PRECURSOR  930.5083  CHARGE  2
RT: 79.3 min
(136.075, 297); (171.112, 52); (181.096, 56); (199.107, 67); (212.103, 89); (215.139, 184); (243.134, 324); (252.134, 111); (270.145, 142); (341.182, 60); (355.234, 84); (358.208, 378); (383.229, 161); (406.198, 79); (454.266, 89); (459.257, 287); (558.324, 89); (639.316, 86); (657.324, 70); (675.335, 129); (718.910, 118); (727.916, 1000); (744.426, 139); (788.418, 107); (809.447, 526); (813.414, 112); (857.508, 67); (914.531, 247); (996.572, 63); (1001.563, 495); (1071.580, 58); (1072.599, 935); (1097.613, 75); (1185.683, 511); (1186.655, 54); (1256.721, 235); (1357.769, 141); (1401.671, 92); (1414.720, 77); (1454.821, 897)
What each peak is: y3 = 358.208; y4 = 459.257; y5 = 558.324; y7 = 744.426; y8 = 857.508; y9 = 914.531; y10 = 1001.563; y11 = 1072.599; y12 = 1185.683; y13 = 1256.721; y14 = 1357.769; y15 = 1454.821; y15++ = 727.916; y16++ = 809.447; b2 = 243.134; b3 = 406.198; b6 = 675.335; b7 = 788.418; y3-NH3 = 341.182; y15-H2O++ = 718.910; b6-H2O = 657.324; a2 = 215.139; int(GL) = 171.112; int(PT-H2O) = 181.096; int(PT) = 199.107; int(PN) = 212.103; int(PTA-H2O) = 252.134; int(PTA) = 270.145; int(PTAI) = 383.229; int(PTAIA) = 454.266; Y immonium = 136.075
Ranking:
* ELYPTAIASGLSVVTPNK - 99%
Calculated mass: 1859.0040 Da
Mass error: -1.1 ppm
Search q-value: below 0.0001
Neutral mass: 1859.002 Da
Order taken from the database: E1-L2, S12-V13, P16-K18

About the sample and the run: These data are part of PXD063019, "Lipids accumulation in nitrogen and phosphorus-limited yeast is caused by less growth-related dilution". Species listed for the study: Yarrowia lipolytica and Rhodotorula toruloides. Sample details: strain: IFO0880; material: cells; method: label-free data-dependent acquisition, Orbitrap Fusion Lumos. Peptides were produced with trypsin as the protease. Fragmentation used: HCD.